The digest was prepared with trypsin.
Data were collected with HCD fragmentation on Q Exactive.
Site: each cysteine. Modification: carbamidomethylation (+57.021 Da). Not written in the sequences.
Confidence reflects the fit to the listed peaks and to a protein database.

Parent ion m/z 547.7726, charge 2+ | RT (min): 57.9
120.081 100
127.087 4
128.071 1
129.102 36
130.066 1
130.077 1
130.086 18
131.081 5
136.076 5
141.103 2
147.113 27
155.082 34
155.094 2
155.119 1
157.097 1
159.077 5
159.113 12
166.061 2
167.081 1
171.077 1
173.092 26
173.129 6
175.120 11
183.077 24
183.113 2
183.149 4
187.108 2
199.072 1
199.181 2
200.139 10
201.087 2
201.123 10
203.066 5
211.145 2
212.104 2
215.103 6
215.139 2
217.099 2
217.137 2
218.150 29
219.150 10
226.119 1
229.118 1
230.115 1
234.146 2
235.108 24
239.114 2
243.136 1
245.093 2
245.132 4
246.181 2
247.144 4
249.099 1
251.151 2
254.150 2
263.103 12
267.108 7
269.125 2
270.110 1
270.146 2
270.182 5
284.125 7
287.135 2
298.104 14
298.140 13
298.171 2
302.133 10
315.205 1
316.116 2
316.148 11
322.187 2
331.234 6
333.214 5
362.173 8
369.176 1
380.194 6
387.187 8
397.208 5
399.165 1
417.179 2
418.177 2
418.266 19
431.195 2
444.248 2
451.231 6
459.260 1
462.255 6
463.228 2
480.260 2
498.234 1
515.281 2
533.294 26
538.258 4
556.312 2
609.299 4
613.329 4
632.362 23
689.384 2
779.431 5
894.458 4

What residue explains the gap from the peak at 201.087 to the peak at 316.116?
The observed gap, 115.029, agrees with the residue mass of aspartate (D), 115.027.

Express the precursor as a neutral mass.
1093.531 Da, i.e. (m/z − 1.00728) × 2.

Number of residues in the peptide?
Residues: 10.

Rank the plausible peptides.
EADFVDSLAK (confidence 0.99)

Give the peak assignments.
imm F at 120.081; y1-H2O at 129.102; y1-NH3 at 130.086; y1 at 147.113; a2 at 173.092; b2-H2O at 183.077; internal VD-CO at 187.108; y2-H2O at 200.139; b2 at 201.087; y2-NH3 at 201.123; internal DS at 203.066; internal VD at 215.103; y2 at 218.150; internal FV-CO at 219.150; internal DF-CO at 235.108; internal FV at 247.144; internal DF at 263.103; internal VDS-H2O at 284.125; b3-H2O at 298.104; internal VDS at 302.133; b3 at 316.116; y3 at 331.234; internal DFV at 362.173; internal DSLA at 387.187; y4 at 418.266; y5-H2O at 515.281; y5 at 533.294; y6 at 632.362; y7 at 779.431; y8 at 894.458
Probable second peptide in the scan: GVLLVGPPGTGK [z=2] - b2 at 157.097; b3 at 270.182; y5 at 459.260; y6 at 556.312; y7 at 613.329